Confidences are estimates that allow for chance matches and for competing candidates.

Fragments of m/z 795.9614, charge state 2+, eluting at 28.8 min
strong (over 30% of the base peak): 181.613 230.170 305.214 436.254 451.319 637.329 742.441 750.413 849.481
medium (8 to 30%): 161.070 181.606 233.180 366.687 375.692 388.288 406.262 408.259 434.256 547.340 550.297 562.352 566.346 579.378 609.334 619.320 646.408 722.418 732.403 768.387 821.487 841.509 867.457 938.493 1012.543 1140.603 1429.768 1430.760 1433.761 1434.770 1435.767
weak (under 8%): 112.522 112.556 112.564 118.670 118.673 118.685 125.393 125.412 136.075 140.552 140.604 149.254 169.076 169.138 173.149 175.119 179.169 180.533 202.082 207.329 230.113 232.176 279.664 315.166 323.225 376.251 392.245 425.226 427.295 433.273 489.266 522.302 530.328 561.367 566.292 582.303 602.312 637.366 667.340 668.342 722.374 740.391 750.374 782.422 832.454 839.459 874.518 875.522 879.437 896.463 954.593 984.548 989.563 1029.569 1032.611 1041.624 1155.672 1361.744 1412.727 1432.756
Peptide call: [+304.2071]-MNSIVYQK[+304.2071] (prob. 0.99)
Elemental formula: C59[13C]14H121N13[15N]4O19S
Precursor error: -0.9 ppm
Explained intensity: 52%
Protein: Protein PRRC2C (PRRC2C, Q9Y520)
Location: 2702-2709
Observed mass: 1589.908 Da
Assigned peaks: {"y1": 451.319, "y2": 579.378, "y3": 742.441, "y4": 841.509, "y5": 954.593, "y6": 1041.624, "y7": 1155.672, "b1": 436.254, "b2": 550.297, "b3": 637.329, "b4": 750.413, "b5": 849.481, "b6": 1012.543, "b7": 1140.603, "y2-18": 561.367, "y2-17": 562.352, "b3-18": 619.320, "b4-18": 732.403, "b5-17": 832.454, "a1": 408.259, "a2": 522.302, "a3": 609.334, "a4": 722.418, "a5": 821.487, "a6": 984.548, "int. NS": 202.082, "int. NSI": 315.166, "immonium Y": 136.075, "intact tag": 305.214}

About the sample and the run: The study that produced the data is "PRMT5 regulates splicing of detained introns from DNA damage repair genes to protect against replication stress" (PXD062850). The sample was prepared from Homo sapiens. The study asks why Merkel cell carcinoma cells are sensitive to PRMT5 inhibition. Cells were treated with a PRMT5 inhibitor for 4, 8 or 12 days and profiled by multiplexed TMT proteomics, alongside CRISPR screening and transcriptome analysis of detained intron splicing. Recorded for this sample: material: Merkel cell carcinoma cells. The enzyme used for digestion was trypsin. Acquired on Orbitrap Eclipse with HCD.